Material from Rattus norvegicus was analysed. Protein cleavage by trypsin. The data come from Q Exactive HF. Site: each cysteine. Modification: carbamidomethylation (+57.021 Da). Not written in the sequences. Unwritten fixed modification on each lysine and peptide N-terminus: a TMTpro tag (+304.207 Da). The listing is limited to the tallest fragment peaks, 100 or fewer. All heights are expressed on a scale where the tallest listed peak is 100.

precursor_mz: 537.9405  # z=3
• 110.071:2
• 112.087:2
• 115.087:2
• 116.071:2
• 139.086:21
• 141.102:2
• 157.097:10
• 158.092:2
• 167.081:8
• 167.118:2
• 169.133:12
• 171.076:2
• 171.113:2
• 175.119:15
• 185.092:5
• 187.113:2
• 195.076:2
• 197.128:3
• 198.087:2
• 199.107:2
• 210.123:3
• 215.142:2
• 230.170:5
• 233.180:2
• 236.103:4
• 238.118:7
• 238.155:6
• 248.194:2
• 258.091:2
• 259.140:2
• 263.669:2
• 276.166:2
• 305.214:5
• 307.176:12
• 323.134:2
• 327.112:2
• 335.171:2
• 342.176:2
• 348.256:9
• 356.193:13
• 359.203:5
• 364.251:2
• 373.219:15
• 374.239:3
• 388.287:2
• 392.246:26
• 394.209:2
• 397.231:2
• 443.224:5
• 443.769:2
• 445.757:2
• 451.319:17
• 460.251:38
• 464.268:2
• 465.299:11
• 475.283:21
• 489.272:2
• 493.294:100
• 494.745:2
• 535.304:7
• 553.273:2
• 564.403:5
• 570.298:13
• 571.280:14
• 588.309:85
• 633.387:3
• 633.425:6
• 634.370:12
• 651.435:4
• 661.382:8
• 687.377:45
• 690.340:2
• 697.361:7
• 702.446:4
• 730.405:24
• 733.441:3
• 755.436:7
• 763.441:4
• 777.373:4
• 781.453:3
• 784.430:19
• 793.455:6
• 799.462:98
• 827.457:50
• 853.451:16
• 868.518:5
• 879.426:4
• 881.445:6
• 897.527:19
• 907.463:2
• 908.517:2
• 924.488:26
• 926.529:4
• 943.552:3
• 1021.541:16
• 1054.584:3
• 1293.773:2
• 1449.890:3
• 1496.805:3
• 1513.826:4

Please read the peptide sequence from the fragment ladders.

With m/z 537.9405 and charge 3+, the precursor has a neutral mass of 1610.800 Da.

Start at 19.018 (water plus a proton) and follow the y series from the C-terminus:
y1 175.119: +156.101 = R
y2 276.166: +101.047 = T
y3 373.219: +97.053 = P
y4 460.251: +87.032 = S
y5 588.309: +128.058 = Q
y6 687.377: +99.068 = V
y7 784.430: +97.053 = P
Mass difference, last y ion to MH+: 827.38 = a stretch that the mass alone does not identify

b series from the N-terminal end, starting value H+ (1.007):
b1 392.246: +391.239 = S with the terminal +304.21
b2 493.294: +101.048 = T
b4 661.382: +168.088 = a gap that could be A + P

Given the precursor mass, the b ion at 661.382 and the y ion at 784.430 break bonds that are 167.00 apart: S(+79.97)

So far the sequence reads ST<gap 168.088>S[+79.9663]PVQSPTR, with masses in place of the unread parts.

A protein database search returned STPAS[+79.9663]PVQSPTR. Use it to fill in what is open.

- PA: calculated 168.090, observed 168.088
The whole peptide comes to 1610.799 Da, against 1610.800 measured.

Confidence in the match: confident, 99%
Fragment ions: y1 175.12; y2 276.17; y3 373.22; y3^2 187.11; y4 460.25; y5 588.31; y6 687.38; y7 784.43; b1 392.25; b2 493.29; b4 661.38; y1-NH3 158.09; y2-NH3 259.14; y3-NH3 356.19; y4-NH3 443.22; y5-H2O 570.30; y5-NH3 571.28; y8-H3PO4 853.45; y9-H3PO4 924.49; y10-H3PO4 1021.54; b2-H2O 475.28; b5-H3PO4 730.41; b6-H3PO4 827.46; b7-H3PO4 926.53; b8-H3PO4 1054.58; a1 364.25; a2 465.30; a4 633.39; internal-SP-CO 157.10; internal-SP-H2O 167.08; internal-PV-CO 169.13; internal-TP-CO 171.11; internal-SP 185.09; internal-PV 197.13; internal-TP 199.11; immonium R-NH3 112.09; tag ion 305.21